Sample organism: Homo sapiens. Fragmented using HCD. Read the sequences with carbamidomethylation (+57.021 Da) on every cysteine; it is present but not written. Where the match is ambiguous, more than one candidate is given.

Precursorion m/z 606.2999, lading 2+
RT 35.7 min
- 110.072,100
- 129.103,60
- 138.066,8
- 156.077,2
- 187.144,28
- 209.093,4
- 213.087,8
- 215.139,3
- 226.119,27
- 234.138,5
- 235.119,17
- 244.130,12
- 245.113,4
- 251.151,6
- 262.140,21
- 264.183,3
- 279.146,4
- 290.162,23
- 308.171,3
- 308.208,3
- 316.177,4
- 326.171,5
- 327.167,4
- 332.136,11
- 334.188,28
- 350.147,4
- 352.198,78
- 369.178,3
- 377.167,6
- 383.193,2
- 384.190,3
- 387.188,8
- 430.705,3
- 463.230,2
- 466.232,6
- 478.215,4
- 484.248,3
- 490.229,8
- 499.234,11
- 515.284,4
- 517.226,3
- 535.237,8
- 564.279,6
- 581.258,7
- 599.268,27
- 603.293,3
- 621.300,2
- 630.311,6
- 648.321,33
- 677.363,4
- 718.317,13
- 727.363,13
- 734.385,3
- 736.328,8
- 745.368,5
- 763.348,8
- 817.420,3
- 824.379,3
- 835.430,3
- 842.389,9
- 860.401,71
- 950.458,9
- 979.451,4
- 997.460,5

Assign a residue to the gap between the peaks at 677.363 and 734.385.
Gap of 57.022 observed, consistent with residue mass 57.021 for glycine (G).

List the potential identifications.
TLHPDLGTDKD
Assignment confidence: very high

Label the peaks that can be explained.
imm H at 110.07, a2 at 187.14, internal-PD at 213.09, b2 at 215.14, internal-HP at 235.12, y2-H2O at 244.13, y2-NH3 at 245.11, internal-LH at 251.15, y2 at 262.14, internal-PDL at 326.17, b3-H2O at 334.19, internal-HPD at 350.15, b3 at 352.20, y3 at 377.17, internal-PDLG at 383.19, internal-DLGT at 387.19, y8++ at 430.71, internal-LHPD at 463.23, y4 at 478.22, y9-H2O++ at 490.23, y9++ at 499.23, y5-H2O at 517.23, y5 at 535.24, b5 at 564.28, internal-PDLGTD at 599.27, y6-H2O at 630.31, y6 at 648.32, b6 at 677.36, b7 at 734.39, y7 at 763.35, b8-H2O at 817.42, b8 at 835.43, y8-H2O at 842.39, y8 at 860.40, b9 at 950.46, y9-H2O at 979.45, y9 at 997.46

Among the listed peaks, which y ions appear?
y2, y3, y4, y5, y6, y7, y8 and y9.

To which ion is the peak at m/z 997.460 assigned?
Identity of m/z 997.460: y9 - the last 9 residues (HPDLGTDKD), charge 1+.

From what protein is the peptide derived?
L-lactate dehydrogenase A chain (LDHA, P00338), residues 213 to 223.